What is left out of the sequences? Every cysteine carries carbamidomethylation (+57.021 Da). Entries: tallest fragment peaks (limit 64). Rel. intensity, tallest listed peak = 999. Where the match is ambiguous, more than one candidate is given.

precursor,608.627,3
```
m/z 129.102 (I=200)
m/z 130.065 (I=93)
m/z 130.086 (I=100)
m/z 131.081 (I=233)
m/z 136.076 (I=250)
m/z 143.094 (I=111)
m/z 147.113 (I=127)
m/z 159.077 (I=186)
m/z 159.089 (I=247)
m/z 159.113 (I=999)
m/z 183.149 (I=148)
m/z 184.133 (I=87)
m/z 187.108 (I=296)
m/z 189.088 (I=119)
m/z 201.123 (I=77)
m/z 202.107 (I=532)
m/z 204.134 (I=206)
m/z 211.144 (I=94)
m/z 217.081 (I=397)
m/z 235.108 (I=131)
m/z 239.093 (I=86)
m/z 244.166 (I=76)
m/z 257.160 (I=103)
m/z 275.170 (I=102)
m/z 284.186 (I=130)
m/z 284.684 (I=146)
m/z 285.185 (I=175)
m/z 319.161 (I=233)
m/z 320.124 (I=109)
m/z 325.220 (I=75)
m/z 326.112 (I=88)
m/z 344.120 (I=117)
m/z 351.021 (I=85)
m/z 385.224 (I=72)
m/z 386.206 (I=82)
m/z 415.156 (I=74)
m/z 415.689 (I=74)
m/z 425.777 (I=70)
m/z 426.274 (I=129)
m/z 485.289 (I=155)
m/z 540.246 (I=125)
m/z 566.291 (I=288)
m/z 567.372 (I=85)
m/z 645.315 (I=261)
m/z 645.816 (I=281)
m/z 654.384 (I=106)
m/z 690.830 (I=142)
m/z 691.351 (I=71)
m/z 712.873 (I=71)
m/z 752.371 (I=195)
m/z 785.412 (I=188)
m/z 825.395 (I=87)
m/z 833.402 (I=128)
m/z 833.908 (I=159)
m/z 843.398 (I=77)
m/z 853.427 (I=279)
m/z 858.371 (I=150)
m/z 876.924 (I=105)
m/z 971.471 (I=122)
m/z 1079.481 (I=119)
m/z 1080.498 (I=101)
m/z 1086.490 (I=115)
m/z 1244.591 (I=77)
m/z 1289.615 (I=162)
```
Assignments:
147.113: y1
275.170: y2
566.291: y4
752.371: y5
1244.591: y9
833.402: y13^2
876.924: y14^2
159.077: b2
858.371: b8
129.102: y1-H2O
130.086: y1-NH3
257.160: y2-H2O
386.206: y3-NH3
131.081: a2
136.076: imm Y
159.089: imm W
833.908: y13^2 iso1
What it could be:
#1 ASGNIHN(deam)YLTWYQQK, 60%
#2 ASGN(deam)IHNYLTWYQQK, 35%
Same sequence; the site is what is uncertain.
Source protein: LC protein (LC, A0A0C6EL31)
Residues: 45-59
Observed mass: 1822.859 Da

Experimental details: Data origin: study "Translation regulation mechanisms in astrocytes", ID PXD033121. The biological source of the sample is Mus musculus. Enzymatic digestion was performed using trypsin. For these measurements the instrument was Q Exactive HF and fragmentation was done by HCD.